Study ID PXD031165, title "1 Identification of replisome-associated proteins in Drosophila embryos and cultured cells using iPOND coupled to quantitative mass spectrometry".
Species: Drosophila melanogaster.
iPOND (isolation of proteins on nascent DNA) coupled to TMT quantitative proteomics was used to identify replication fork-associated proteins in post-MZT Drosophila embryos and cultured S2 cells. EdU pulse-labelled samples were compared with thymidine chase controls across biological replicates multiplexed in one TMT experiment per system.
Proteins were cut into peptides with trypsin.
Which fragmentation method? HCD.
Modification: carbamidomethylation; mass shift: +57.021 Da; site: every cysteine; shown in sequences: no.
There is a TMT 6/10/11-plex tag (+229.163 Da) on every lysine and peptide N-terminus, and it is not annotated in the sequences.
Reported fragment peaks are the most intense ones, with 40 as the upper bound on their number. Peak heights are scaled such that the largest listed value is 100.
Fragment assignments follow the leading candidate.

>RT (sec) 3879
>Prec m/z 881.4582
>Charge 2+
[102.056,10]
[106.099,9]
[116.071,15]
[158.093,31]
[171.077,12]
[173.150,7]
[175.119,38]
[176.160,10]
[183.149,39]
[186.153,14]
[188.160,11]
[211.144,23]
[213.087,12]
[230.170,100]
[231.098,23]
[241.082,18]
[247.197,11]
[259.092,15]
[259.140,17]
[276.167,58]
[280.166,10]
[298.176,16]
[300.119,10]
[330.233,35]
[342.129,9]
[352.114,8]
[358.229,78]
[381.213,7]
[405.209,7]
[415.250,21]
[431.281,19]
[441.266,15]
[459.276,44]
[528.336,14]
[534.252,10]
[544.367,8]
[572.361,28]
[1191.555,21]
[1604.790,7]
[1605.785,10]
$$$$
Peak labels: y1 175.119, y2 276.167, y3 405.209, y4 534.252, b1 358.229, b2 459.276, b3 572.361, y1-NH3 158.093, y2-NH3 259.140, b2-H2O 441.266, a1 330.233, a2 431.281, a3 544.367, int. LP-CO 183.149, int. LP 211.144, int. TE-H2O 213.087, int. TE 231.098, int. EE-H2O 241.082, int. EE 259.092, int. PIS-H2O 280.166, int. PIS 298.176, immonium E 102.056, tag ion 230.170
Proposed sequence: QTLPISTEEEETR
Probability correct: 0.99
Chemical formula: C71[13C]4H125N18[15N]O29; Error: +1.3 ppm; Share of listed intensity explained: 77%; Bonds covered: 7 of 12; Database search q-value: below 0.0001; Precursor neutral mass: 1760.902 Da